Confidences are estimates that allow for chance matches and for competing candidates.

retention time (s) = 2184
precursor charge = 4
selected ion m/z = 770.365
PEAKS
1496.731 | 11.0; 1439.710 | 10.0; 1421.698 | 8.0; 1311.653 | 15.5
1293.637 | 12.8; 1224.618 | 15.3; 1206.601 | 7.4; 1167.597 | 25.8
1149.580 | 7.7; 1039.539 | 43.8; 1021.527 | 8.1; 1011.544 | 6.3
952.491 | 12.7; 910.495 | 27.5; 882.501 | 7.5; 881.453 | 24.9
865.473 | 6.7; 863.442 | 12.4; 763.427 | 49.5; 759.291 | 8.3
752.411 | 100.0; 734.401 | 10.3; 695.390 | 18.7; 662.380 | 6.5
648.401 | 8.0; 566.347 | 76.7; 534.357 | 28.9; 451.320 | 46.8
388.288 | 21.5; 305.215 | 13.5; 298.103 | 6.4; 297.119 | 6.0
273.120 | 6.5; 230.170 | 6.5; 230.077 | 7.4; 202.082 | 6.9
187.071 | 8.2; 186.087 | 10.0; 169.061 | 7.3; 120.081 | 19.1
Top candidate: TK(+304.21)NDFEQGSQGQEGDSNAEGEDK(+304.21) (0.99)
PTMs: a TMTpro tag on K2 and a TMTpro tag on K23
Monoisotopic mass: 3077.4307 Da
Species: Rattus norvegicus
Precursor neutral mass: 3077.431 Da
Residues the ladder does not order: T1-K2, Q12-N17
Annotated peaks: 451.320 (y(1)); 566.347 (y(2)); 695.390 (y(3)); 752.411 (y(4)); 881.453 (y(5)); 952.491 (y(6)); 534.357 (b(2)); 648.401 (b(3)); 763.427 (b(4)); 910.495 (b(5)); 1039.539 (b(6)); 1167.597 (b(7)); 1224.618 (b(8)); 1311.653 (b(9)); 1439.710 (b(10)); 1496.731 (b(11)); 734.401 (y(4)-H2O); 863.442 (y(5)-H2O); 1021.527 (b(6)-H2O); 1149.580 (b(7)-H2O); 1206.601 (b(8)-H2O); 1293.637 (b(9)-H2O); 1421.698 (b(10)-H2O); 882.501 (a(5)); 1011.544 (a(6)); 169.061 (internal-EG-H2O); 186.087 (internal-QG); 187.071 (internal-EG); 202.082 (internal-SN); 230.077 (internal-ND); 273.120 (internal-QGS); 662.380 (internal-K(+304.21)ND); 120.081 (F immonium); 305.215 (tag ion)

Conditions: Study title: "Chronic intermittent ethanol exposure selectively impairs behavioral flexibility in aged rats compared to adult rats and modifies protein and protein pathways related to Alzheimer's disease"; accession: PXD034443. Source organism: Rattus norvegicus. Experimental condition: material: hippocampus; time: young adult (8 weeks old at start); tmt mix: ethanol gavage and water gavage rats; fraction: 2. The proteins had been digested by trypsin. Acquisition was done on Q Exactive HF.